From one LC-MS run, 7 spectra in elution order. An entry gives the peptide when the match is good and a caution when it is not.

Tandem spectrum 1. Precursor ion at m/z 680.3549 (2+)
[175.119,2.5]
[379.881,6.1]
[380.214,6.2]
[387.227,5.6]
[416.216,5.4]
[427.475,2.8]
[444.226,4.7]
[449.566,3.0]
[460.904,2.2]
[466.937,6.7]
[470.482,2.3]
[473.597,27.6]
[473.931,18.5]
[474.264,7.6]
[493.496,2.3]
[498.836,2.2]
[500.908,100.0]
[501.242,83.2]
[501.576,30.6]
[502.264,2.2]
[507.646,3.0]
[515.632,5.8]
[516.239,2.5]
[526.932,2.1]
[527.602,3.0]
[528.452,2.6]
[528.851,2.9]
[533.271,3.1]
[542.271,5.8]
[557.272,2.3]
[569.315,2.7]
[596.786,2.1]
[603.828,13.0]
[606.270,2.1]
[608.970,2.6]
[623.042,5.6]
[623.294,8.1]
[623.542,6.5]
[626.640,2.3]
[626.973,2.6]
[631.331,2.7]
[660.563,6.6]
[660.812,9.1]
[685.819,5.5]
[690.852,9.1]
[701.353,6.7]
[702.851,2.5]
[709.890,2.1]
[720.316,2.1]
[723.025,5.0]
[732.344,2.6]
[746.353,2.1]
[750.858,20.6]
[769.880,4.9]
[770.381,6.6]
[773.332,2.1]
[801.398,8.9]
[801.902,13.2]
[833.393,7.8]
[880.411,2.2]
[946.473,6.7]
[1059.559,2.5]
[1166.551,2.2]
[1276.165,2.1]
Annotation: y1+ (175.119), y4+ (631.331), y5+ (746.353), y6+ (833.393), y7+ (946.473), y8+ (1059.559)
Match: ATQILSDH[+57.0215]VYR - 40%

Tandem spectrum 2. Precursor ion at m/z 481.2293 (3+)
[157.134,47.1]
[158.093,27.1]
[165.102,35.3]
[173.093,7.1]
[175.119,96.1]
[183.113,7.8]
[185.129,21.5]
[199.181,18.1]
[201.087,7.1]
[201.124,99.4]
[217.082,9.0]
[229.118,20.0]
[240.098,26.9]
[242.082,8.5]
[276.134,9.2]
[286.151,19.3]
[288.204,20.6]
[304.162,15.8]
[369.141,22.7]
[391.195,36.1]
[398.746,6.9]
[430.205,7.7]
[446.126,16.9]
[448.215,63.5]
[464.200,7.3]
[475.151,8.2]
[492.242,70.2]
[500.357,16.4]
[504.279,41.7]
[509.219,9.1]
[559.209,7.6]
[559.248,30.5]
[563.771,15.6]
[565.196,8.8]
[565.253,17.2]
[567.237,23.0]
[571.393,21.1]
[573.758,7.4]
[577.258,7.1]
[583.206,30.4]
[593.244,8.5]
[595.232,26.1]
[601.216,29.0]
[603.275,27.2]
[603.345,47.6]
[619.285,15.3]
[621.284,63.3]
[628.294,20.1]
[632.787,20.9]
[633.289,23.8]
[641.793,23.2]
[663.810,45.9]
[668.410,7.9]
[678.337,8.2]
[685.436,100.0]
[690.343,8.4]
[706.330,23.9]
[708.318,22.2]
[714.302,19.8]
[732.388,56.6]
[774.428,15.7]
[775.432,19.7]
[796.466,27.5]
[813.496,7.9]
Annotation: y1+ (175.119), y2+ (304.162), y3+ (391.195), y4+ (492.242), y5+ (621.284), b2+ (185.129), b5+ (595.232), b6+ (708.318), y1-NH3+ (158.093), y2-H2O+ (286.151), y5-H2O+ (603.275), a2+ (157.134), a5+ (567.237)
Match: LAEQELIETSER with an aluminium ion in place of three protons (+23.958 Da); the site is not settled - 90%

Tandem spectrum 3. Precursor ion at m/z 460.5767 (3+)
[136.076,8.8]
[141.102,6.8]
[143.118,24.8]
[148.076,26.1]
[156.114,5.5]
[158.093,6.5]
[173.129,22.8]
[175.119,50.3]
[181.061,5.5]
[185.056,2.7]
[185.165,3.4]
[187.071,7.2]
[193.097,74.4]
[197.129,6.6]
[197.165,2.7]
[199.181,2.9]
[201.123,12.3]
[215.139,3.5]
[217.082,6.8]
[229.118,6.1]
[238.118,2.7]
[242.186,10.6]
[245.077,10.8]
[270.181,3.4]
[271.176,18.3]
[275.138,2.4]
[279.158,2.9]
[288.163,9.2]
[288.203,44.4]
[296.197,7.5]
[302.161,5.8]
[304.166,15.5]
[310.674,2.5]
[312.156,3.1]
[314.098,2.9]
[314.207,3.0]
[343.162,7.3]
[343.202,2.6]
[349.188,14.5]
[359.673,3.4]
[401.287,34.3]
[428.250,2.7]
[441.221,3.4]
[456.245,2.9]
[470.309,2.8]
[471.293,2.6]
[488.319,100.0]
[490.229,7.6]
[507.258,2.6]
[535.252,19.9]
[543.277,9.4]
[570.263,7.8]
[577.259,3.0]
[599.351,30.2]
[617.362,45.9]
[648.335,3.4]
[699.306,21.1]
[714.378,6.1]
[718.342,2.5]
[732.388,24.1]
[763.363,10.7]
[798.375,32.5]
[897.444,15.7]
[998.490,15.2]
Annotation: y1+ (175.119), y2+ (288.203), y3+ (401.287), y4+ (488.319), y5+ (617.362), y6+ (732.388), b2+ (349.188), b4+ (535.252), b5+ (648.335), b6+ (763.363), y1-NH3+ (158.093), y2-NH3+ (271.176), y4-H2O+ (470.309), y4-NH3+ (471.293), y5-H2O+ (599.351), y6-H2O+ (714.378), a1+ (193.097), a4+ (507.258), internal SL-CO (173.129), internal GE (187.071), internal SL (201.123), internal ES (217.082), internal LD (229.118), internal DE (245.077), internal SLL-H2O (296.197), internal SLL (314.207), internal KGEL (428.250), imm(Y) (136.076)
Match: [+57.0215]-YKGELDESLLR - 65%

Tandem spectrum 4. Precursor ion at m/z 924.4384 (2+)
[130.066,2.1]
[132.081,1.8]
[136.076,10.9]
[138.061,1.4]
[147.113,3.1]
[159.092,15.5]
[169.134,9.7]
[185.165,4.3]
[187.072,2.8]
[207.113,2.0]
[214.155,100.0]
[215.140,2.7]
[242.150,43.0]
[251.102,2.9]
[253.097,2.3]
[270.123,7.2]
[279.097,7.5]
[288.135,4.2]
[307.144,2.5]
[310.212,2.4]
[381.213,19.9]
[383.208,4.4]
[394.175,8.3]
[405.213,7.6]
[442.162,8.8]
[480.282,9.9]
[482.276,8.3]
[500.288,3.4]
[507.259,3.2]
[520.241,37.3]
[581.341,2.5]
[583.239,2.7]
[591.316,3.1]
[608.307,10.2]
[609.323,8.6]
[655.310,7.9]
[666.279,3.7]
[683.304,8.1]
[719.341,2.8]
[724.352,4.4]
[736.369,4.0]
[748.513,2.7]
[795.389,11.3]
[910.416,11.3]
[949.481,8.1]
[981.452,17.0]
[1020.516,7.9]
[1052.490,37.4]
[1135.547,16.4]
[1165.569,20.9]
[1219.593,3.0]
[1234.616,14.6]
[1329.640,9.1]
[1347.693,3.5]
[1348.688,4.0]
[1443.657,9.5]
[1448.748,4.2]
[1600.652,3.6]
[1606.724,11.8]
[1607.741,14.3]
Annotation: y1+ (147.113), y3+ (381.213), y4+ (480.282), y5+ (609.323), y6+ (724.352), y7+ (795.389), y8+ (910.416), y9+ (981.452), y10+ (1052.490), y11+ (1165.569), y13+ (1443.657), y14+ (1606.724), b2+ (242.150), b3+ (405.213), b4+ (520.241), b5+ (683.304), y5-H2O+ (591.316), a2+ (214.155), a5+ (655.310), internal AD (187.072), internal YD-CO (251.102), internal YD (279.097), internal YDY (442.162), imm(Y) (136.076)
Match: [+57.0215]-AIYDYIAADADEVSFK - 70%

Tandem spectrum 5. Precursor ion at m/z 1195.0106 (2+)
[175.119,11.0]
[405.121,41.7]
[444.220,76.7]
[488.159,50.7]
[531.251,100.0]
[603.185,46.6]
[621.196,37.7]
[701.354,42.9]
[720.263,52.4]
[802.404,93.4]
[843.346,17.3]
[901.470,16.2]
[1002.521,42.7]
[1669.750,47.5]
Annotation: y1+ (175.119), y4+ (444.220), y5+ (531.251), y7+ (701.354), y8+ (802.404), y9+ (901.470), y10+ (1002.521), y15+ (1669.750), b3+ (405.121), b5+ (621.196), b6+ (720.263), b4-H2O+ (488.159), b5-H2O+ (603.185)
Match: C[+57.0215]N[-17.0265]FTDVSEC[+57.0215]QYTVTGLSPGDR - 75%

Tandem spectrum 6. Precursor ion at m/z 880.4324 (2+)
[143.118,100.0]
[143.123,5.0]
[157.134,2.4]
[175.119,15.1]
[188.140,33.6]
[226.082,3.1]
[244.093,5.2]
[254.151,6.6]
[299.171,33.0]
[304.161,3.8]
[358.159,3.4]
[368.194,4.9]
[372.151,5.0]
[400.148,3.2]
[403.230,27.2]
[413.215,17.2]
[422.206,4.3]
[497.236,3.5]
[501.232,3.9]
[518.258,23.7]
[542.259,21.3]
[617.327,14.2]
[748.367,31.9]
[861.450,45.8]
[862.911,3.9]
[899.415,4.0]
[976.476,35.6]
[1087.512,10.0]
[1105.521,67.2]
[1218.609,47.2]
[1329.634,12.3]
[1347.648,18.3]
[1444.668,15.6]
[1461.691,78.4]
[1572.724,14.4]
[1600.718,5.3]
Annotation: y1+ (175.119), y2+ (304.161), y3+ (403.230), y4+ (518.258), y5+ (617.327), y6+ (748.367), y7+ (861.450), y8+ (976.476), y9+ (1105.521), y10+ (1218.609), y11+ (1347.648), y12+ (1461.691), b2+ (299.171), b3+ (413.215), b4+ (542.259), b7+ (899.415), y4-NH3+ (501.232), y9-H2O+ (1087.512), y11-H2O+ (1329.634), y12-NH3+ (1444.668), y13-NH3+ (1572.724), a1+ (143.118), internal NE-H2O (226.082), internal NE (244.093), internal IED (358.159), internal QNE (372.151)
Match: [+57.0215]-LQNEIEDLMVDVER - 70%

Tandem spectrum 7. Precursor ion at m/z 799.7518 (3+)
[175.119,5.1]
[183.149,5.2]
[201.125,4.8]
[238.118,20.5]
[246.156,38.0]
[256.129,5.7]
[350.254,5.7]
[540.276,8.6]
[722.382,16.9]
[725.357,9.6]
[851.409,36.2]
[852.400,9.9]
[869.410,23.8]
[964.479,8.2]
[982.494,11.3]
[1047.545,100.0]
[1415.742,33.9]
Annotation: y1+ (175.119), y2+ (246.156), y6+ (722.382), y9+ (1047.545), y13+ (1415.742), b6+ (540.276), b8+ (725.357), b10+ (869.410), b11+ (982.494), b11-H2O+ (964.479), internal SL (201.125), internal PAS-H2O (238.118), internal PAS (256.129)
Match: [+57.0215]-ASGPGLNASGIPASLPVEFTIDAR - 35%

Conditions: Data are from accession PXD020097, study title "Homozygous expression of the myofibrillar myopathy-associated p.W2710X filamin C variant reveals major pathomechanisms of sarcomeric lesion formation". The sample was obtained from Mus musculus. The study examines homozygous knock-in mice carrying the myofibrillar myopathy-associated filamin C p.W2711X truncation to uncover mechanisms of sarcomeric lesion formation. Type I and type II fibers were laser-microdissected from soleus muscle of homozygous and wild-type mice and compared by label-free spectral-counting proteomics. Experimental condition: material: soleus muscle fiber sarcoplasm, laser-microdissected; extract: tryptic digest. enzyme=trypsin. Measurements were performed with Q Exactive as the instrument.